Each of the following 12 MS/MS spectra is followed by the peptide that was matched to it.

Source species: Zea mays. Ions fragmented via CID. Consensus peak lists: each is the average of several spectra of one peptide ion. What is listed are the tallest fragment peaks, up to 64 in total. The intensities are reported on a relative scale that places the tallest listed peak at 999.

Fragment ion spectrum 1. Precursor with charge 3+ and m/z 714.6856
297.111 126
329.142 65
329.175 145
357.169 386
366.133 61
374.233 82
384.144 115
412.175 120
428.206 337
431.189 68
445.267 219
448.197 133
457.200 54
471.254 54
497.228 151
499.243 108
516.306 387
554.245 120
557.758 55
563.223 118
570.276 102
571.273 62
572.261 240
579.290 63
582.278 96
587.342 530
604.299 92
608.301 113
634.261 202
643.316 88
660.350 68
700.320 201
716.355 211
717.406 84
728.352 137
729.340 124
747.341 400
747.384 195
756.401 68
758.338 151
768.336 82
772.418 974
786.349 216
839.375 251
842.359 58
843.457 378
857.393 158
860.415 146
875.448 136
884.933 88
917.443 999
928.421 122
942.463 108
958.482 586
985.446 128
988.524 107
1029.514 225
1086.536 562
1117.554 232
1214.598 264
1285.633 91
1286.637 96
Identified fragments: y8 = 772.42 | y10 = 958.48 | y12 = 1086.54 | y6 = 587.34 | y5 = 516.31 | b4 = 357.17 | y9 = 843.46 | b5 = 428.21 | y14 = 1214.60 | b10-H2O = 839.38 | y11 = 1029.51 | y4 = 445.27 | b9 = 786.35 | b10 = 857.39 | a4 = 329.18 | b12 = 985.45 | b11 = 928.42 | b6 = 499.24 | b7 = 570.28 | y15 M+1 = 1286.64 | y15 = 1285.63 | y15++ = 643.32 | b9-H2O = 768.34 | y3 = 374.23 | internal AAAD = 329.14 | y13++ = 579.29 | b7 M+1 = 571.27 | a6 = 471.25
Peptide matches:
* DAAVAAADTAAGAGADAGQAAAVQK | 99%

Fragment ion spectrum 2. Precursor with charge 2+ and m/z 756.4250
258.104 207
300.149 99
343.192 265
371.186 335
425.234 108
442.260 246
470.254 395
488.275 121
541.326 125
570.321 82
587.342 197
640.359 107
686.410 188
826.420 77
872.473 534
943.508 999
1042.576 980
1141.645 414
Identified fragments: y9 = 943.51 | y10 = 1042.58 | y8 = 872.47 | y11 = 1141.65 | b5 = 470.25 | b4 = 371.19 | a4 = 343.19 | a5 = 442.26 | b3 = 258.10 | y5 = 587.34 | y6 = 686.41 | y4 = 488.28 | b7 = 640.36 | internal EGL = 300.15 | y5-NH3 = 570.32 | b9 = 826.42
Peptide matches:
* AEGLVVADAVVVVDR | 99%

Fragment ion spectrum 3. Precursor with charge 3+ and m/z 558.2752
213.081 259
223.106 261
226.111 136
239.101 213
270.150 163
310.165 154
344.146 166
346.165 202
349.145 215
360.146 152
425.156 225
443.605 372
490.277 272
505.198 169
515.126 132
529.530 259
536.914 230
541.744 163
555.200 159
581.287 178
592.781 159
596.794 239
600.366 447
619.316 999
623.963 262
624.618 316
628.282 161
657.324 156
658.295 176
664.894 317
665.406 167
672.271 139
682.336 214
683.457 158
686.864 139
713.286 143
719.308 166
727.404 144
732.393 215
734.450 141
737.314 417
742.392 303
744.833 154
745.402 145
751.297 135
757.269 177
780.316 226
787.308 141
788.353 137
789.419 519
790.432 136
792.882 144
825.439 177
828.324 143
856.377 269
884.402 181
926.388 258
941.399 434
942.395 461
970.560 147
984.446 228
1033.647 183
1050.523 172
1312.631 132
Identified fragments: y5 = 619.32 | y7 = 789.42 | b9 M+1 = 942.40 | b9 = 941.40 | b7 = 737.31 | y4 = 490.28 | a8 = 856.38 | y6 = 732.39 | b8 = 884.40 | y9 = 1050.52 | b7-H2O = 719.31 | y5++ = 310.17 | y13++ = 744.83 | b7-H2O++ = 360.15 | y14-NH3++ = 792.88 | y7 M+1 = 790.43
Peptide matches:
* ALDAHDNFGIEIAMR | 99%

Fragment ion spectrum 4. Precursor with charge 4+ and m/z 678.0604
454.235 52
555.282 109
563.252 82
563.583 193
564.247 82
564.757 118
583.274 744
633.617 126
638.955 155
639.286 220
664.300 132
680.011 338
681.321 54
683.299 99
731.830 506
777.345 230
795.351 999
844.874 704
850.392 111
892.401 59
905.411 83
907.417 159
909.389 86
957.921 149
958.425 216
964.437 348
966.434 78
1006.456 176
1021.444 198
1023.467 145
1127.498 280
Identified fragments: b7 = 795.35 | b5 = 583.27 | y14++ = 844.87 | y12++ = 731.83 | b7-H2O = 777.35 | y16+++ M+1 = 639.29 | y16++ M+1 = 958.43 | b9 = 1021.44 | y14+++ = 563.58 | y8 = 1006.46 | y16+++ = 638.96 | y16++ = 957.92 | a5 = 555.28 | y11++ = 683.30 | y15++ = 909.39 | y7 = 905.41 | b8 = 892.40 | b4 = 454.24
Peptide matches:
* AREPEPDPEPEPMEVTEEDKEQK | 90%

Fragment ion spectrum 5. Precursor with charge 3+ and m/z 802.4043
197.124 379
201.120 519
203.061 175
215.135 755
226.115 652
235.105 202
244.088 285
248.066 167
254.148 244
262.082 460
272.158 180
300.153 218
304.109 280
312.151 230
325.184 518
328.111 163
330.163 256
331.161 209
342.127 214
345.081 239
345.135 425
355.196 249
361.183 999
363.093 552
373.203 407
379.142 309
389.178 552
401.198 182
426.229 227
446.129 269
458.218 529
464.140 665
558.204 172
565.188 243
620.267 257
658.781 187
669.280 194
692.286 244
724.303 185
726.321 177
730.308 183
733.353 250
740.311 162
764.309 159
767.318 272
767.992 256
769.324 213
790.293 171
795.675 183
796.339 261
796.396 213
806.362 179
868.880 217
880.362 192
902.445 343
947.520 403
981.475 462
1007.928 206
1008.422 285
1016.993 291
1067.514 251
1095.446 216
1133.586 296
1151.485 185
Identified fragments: y17++ = 981.48 | b4 = 373.20 | y8 = 947.52 | y15++ = 902.45 | y9 = 1133.59 | y18++ = 1016.99 | y19++ = 1067.51 | b4-H2O = 355.20 | b3-H2O = 254.15 | b5-H2O = 426.23 | y13++ = 796.40 | b3 = 272.16
Peptide matches:
* ASITAGTPDESELWGYVEVRPK | 90%

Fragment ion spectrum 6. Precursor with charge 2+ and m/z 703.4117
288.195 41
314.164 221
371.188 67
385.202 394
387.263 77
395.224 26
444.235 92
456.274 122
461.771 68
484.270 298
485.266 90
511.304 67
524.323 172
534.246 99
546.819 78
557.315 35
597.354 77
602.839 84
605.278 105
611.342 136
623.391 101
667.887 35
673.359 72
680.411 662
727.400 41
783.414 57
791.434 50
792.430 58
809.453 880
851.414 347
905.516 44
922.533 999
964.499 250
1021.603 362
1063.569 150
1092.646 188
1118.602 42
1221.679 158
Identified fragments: y8 = 922.53 | y7 = 809.45 | y6 = 680.41 | b4 = 385.20 | y9 = 1021.60 | b5 = 484.27 | b3 = 314.16 | y10 = 1092.65 | y4 = 524.32 | y11 = 1221.68 | y11++ = 611.34 | a5 = 456.27 | y5 = 623.39 | b5 M+1 = 485.27 | y10++ = 546.82 | b6 = 597.35 | y3 = 387.26 | y8++ = 461.77 | y9++ = 511.30 | y7-NH3 = 792.43 | b8 = 783.41 | y7-H2O = 791.43 | y8-NH3 = 905.52 | b11 = 1118.60 | y2 = 288.20 | y12++ = 667.89
Peptide matches:
* AIEAVIEGVHVIR | 99%

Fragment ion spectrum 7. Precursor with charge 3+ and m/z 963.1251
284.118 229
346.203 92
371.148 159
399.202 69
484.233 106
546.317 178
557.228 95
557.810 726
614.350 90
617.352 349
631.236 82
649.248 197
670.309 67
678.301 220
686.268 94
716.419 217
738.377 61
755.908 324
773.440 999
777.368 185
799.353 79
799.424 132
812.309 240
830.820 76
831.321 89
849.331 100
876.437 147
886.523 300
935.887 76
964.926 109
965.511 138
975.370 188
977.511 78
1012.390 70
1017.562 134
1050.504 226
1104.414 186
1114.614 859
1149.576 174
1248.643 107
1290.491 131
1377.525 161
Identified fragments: y9 = 773.44 | y12 = 1114.61 | y12++ = 557.81 | y7 = 617.35 | y16++ = 755.91 | y10 = 886.52 | b9 = 812.31 | internal PAD = 284.12 | y8 = 716.42 | b8 = 649.25 | b10 = 975.37 | b11 = 1104.41 | y6 = 546.32 | b13 = 1377.53 | internal SPAD = 371.15 | y11 = 1017.56 | y17++ = 799.42 | b12 = 1290.49 | y4 = 346.20 | y13++ = 614.35 | b8-H2O = 631.24 | internal PMLG = 399.20
Peptide matches:
* AYGGDGGAYYEWSPADLPMLGVASIGAAK | 99%

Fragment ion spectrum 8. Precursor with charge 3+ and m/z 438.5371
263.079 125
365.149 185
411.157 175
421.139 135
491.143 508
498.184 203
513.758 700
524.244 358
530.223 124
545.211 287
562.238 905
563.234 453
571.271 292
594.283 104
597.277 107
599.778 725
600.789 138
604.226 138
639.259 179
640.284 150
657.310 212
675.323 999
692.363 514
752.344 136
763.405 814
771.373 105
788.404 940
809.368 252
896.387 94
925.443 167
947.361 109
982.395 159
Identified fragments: y6 = 675.32 | y7 = 788.40 | y5 = 562.24 | y11++ = 599.78 | y9++ = 513.76 | y5 M+1 = 563.23 | y10++ = 571.27 | y5-NH3 = 545.21 | y6-H2O = 657.31 | b6 = 639.26 | internal GDTH = 411.16 | y8 = 925.44 | b9 = 982.40 | b7 = 752.34 | y7-NH3 = 771.37
Peptide matches:
* DGDTHLLDDNAK | 99%

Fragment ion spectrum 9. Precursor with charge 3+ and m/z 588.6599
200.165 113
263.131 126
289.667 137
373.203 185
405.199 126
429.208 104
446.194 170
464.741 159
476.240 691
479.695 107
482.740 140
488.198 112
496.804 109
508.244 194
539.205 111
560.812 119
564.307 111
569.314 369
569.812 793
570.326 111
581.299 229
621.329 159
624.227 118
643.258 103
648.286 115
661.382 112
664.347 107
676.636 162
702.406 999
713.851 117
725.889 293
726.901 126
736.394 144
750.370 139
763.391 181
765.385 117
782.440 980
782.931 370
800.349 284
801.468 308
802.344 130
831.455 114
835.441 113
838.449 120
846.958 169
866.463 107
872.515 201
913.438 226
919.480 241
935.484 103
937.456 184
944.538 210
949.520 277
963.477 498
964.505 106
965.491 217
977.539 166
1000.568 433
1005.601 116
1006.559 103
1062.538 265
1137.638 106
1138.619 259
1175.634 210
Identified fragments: y6 = 702.41 | y15++ = 782.44 | y4 = 476.24 | b10 = 963.48 | y10 = 1000.57 | y15++ M+1 = 782.93 | y11++ = 569.31 | y7 = 801.47 | y14++ = 725.89 | b11 = 1062.54 | b12 = 1175.63 | y8 = 872.52 | y16++ = 846.96 | y3 = 405.20 | y16-NH3++ = 838.45 | y11-NH3++ = 560.81 | y13++ = 661.38 | y11 = 1137.64 | a10 = 935.48
Peptide matches:
* AELEALHGAAVLLATER | 99%

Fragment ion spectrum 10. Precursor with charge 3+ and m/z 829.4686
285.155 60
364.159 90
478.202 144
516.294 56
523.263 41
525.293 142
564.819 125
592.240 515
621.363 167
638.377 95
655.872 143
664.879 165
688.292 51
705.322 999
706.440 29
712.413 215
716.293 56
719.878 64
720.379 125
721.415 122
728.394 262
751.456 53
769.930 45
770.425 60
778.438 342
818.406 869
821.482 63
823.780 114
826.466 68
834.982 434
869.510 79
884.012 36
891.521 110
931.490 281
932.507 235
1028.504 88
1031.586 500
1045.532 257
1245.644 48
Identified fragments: y6 = 705.32 | y7 = 818.41 | y5 = 592.24 | b10 = 1031.59 | b16++ = 834.98 | b15++ = 778.44 | y8 = 931.49 | y13++ = 728.39 | y9 = 1045.53 | b9 = 932.51 | b14-H2O++ = 712.41 | b12++ = 621.36 | b13++ = 664.88 | y4 = 478.20 | b13-H2O++ = 655.87 | internal PLSLN = 525.29 | b11++ = 564.82 | b14++ = 721.42 | p-NH3+++ = 823.78 | b17++ = 891.52 | internal PLSLNL = 638.38 | y3 = 364.16 | y9-NH3 = 1028.50 | b16-NH3++ = 826.47 | y13-NH3++ = 719.88 | b15-NH3++ M+1 = 770.43 | b3 = 285.16 | b10++ = 516.29 | y6-NH3 = 688.29 | y11 = 1245.64 | b15-NH3++ = 769.93 | y9++ = 523.26
Peptide matches:
* ANVLGIHLNVPLSLNLILNNC[Carbamidomethyl]GK | 99%

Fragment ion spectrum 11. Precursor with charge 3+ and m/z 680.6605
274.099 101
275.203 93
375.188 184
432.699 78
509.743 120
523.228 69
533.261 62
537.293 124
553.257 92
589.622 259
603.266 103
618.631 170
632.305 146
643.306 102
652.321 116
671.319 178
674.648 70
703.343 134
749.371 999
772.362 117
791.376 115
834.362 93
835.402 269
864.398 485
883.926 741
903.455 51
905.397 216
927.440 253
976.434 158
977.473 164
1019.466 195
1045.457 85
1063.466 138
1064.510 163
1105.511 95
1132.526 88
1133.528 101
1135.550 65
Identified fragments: y6 = 749.37 | y17++ = 883.93 | y7 = 864.40 | y16++ = 835.40 | y17+++ = 589.62 | y18++ = 927.44 | b10 = 905.40 | y6++ = 375.19 | y18+++ = 618.63 | y8 = 977.47 | y9 = 1064.51 | b11 = 976.43 | b12 = 1063.47 | y4 = 537.29 | y5 = 652.32 | internal PDFDK = 603.27 | b3 = 274.10 | y2 = 275.20 | b9 = 834.36 | b12-H2O = 1045.46 | y7++ = 432.70 | p-H2O+++ = 674.65 | b12-H2O++ = 523.23 | y10 = 1135.55
Peptide matches:
* DASPPSHAAAASLDPDFDKK | 99%

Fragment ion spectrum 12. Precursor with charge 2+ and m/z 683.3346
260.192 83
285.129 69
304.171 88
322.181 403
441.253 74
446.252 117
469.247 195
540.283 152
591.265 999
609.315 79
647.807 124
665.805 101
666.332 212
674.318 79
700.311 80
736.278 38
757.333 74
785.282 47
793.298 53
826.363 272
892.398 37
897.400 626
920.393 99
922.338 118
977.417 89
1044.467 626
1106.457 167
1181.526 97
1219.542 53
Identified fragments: y10++ = 591.27 | y8 = 897.40 | y9 = 1044.47 | b3 = 322.18 | y7 = 826.36 | y6 = 666.33 | b4 = 469.25 | b10 = 1106.46 | b5 = 540.28 | y11++ = 647.81 | y4 = 446.25 | b8 = 920.39 | y10 = 1181.53 | b9 = 977.42 | b3-H2O = 304.17 | y2 = 260.19 | b6 = 700.31 | p-H2O++ = 674.32 | y5 = 609.32 | a4 = 441.25 | b7 = 757.33 | internal HF = 285.13 | b11 = 1219.54 | a8 = 892.40
Peptide matches:
* ALHFAC[Carbamidomethyl]GYGELK | 99%